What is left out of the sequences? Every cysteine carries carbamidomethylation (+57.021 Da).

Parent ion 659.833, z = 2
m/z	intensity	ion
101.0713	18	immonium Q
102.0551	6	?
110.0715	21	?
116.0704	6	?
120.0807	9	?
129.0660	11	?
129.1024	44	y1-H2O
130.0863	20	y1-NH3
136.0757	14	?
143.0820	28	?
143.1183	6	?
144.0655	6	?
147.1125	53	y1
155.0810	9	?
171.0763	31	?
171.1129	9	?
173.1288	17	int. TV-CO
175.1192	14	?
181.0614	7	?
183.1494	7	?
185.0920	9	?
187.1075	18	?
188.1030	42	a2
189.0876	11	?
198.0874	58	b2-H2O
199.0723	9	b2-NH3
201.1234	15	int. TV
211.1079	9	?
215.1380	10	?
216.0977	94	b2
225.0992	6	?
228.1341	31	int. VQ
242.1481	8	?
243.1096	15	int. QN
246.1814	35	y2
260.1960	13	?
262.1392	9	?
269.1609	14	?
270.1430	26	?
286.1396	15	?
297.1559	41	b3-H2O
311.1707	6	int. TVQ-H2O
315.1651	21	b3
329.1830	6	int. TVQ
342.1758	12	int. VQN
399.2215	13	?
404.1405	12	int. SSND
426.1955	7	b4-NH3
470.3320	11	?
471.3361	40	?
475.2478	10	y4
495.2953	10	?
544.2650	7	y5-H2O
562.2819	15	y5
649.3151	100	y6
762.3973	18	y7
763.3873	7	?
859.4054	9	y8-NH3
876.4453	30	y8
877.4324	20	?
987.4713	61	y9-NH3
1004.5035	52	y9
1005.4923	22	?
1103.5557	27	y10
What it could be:
1) NTVQNISSNDVK: secure, 99%
Formula: C53H91N17O22
Calculated mass: 1317.6525 Da
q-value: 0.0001
Source protein: Solute carrier family 1 member 3a isoform X1 (slc1a3a, A0A8M3ARW5)
Species: Danio rerio
Residues the ladder does not order: N1-T2, N9-D10

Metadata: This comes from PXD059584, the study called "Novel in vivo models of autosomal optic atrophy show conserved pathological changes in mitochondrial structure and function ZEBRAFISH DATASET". Sampled organism(s): Danio rerio. The study tests how loss of Opa1, the gene behind autosomal optic atrophy, affects mitochondrial proteins in vivo, using zebrafish opa1 crispant larvae. Heads of opa1 crispant and buffer-injected control larvae at about 123 hours post fertilisation were compared by label-free proteomics. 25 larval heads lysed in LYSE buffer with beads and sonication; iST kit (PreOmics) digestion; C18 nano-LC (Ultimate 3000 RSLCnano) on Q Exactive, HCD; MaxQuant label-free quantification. Experimental condition: material: larval heads. Digested with trypsin. Recorded on Q Exactive. The software merged each recognised isotope cluster into one peak at charge 1.